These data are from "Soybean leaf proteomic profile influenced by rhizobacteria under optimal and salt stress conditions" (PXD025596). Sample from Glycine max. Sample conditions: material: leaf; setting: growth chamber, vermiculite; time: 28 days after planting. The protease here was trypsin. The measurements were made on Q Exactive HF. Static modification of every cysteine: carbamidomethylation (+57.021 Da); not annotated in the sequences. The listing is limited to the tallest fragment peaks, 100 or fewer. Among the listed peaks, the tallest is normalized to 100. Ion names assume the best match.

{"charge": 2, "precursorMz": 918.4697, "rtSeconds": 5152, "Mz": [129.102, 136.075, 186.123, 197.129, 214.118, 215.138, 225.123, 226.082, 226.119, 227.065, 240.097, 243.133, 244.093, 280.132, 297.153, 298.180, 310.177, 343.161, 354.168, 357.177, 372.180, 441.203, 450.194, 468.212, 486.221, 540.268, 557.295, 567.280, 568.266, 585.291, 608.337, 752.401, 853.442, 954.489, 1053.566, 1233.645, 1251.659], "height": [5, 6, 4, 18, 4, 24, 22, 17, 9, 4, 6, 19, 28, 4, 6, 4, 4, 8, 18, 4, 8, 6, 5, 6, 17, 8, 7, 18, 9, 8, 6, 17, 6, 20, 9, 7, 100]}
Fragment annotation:
310.18	y2
608.34	y5
752.40	y7
853.44	y8
954.49	y9
1053.57	y10
1251.66	y12
243.13	b2
372.18	b3
486.22	b4
585.29	b5
129.10	y1-H2O
1233.65	y12-H2O
225.12	b2-H2O
354.17	b3-H2O
468.21	b4-H2O
567.28	b5-H2O
568.27	b5-NH3
215.14	a2
557.30	a5
186.12	int. NV-CO
197.13	int. VP
214.12	int. NV
226.08	int. EN-H2O
244.09	int. EN
298.18	int. VPT
343.16	int. ENV
357.18	int. LEN
136.08	imm(Y)
Sequence: ELENVPTVTTGSGLQYK
Chance of being right: 0.99
Calculated mass: 1834.9313 Da
Error: -3.5 ppm
Explained intensity: 90%
Cleavages seen: 10 of 16
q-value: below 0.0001
Precursor neutral mass: 1834.925 Da
Residues the ladder does not order: E1-L2, P6-T7, G11-S12, G13-Q15, Y16-K17